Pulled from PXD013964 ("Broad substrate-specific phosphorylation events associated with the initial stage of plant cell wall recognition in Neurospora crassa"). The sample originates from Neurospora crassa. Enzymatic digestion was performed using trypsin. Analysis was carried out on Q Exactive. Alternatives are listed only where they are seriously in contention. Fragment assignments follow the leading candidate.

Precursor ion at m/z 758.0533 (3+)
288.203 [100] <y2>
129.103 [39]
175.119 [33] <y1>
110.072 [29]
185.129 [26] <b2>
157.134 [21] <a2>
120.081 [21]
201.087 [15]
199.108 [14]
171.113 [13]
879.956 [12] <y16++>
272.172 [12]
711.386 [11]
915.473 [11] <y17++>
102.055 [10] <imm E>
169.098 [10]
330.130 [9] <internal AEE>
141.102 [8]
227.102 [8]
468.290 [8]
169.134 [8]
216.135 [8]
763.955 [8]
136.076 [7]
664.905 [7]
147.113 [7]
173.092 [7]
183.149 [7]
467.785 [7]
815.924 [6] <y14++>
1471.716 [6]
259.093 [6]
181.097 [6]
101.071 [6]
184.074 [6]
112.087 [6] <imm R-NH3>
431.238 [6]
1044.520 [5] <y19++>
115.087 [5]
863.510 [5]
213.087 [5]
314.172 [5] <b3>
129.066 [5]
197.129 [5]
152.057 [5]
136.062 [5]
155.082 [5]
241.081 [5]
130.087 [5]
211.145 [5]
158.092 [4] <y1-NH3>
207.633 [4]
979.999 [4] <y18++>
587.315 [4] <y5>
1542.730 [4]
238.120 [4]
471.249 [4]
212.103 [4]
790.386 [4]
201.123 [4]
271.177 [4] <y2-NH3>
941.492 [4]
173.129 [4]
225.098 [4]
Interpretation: IAEEAGAC[Carbamidomethyl]AVMALERIPSDIR
Estimated confidence: high
Modified residues: carbamidomethylation on C8; Formula: C95H162N28O32S2; Calculated mass: 2271.1351 Da; Explained intensity: 41%; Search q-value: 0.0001